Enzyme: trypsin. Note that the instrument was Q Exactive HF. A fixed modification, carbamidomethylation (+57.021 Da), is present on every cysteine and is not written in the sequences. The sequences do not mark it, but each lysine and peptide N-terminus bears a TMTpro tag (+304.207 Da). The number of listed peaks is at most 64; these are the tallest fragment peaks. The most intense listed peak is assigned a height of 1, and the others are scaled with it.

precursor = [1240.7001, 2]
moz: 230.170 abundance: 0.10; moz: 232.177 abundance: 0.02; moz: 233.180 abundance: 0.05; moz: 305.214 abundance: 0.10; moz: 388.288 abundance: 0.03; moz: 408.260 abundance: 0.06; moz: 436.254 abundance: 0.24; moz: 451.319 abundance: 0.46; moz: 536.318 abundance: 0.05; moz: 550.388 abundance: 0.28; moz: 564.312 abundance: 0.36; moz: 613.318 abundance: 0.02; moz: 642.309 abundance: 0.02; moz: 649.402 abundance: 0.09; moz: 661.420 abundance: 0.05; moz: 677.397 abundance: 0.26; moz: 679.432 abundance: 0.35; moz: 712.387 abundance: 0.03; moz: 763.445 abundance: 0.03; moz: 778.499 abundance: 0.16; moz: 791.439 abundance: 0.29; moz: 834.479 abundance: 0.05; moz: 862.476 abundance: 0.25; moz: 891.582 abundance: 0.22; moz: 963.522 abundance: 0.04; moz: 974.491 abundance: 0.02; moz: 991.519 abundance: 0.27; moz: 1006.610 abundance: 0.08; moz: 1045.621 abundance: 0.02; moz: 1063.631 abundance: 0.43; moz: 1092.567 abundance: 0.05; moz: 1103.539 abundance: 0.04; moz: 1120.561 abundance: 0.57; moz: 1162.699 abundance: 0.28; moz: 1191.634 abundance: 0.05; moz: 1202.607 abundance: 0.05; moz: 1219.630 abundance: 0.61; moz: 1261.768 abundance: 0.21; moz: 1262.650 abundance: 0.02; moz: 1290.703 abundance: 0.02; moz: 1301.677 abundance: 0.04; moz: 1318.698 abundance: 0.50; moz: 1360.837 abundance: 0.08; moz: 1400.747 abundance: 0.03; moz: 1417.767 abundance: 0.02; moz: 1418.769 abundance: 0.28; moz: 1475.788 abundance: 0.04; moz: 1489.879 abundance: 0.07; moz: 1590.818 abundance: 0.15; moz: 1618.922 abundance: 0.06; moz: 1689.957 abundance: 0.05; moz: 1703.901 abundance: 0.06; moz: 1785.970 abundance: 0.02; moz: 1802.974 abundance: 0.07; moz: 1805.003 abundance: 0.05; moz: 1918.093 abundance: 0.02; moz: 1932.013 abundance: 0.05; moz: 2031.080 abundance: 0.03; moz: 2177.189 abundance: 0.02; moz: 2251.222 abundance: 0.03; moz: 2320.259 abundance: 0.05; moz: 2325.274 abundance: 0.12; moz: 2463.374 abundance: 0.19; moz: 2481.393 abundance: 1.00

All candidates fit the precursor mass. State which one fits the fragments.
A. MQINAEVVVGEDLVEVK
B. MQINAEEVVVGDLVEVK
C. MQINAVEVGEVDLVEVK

B
In terms of matched b and y ions, the counts are 15 for A, 23 for B and 13 for C.

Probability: 99%
Identified fragments: 305.214 whole tag | 408.260 a1 | 436.254 b1 | 451.319 y1 | 536.318 a2 | 550.388 y2 | 564.312 b2 | 649.402 a3 | 661.420 y3-H2O | 677.397 b3 | 679.432 y3 | 763.445 a4 | 778.499 y4 | 791.439 b4 | 834.479 a5 | 862.476 b5 | 891.582 y5 | 963.522 a6 | 974.491 b6-NH3 | 991.519 b6 | 1006.610 y6 | 1045.621 y7-H2O | 1063.631 y7 | 1092.567 a7 | 1103.539 b7-NH3 | 1120.561 b7 | 1162.699 y8 | 1191.634 a8 | 1202.607 b8-NH3 | 1219.630 b8 | 1261.768 y9 | 1290.703 a9 | 1301.677 b9-NH3 | 1318.698 b9 | 1360.837 y10 | 1400.747 b10-NH3 | 1417.767 b10 | 1489.879 y11 | 1618.922 y12 | 1689.957 y13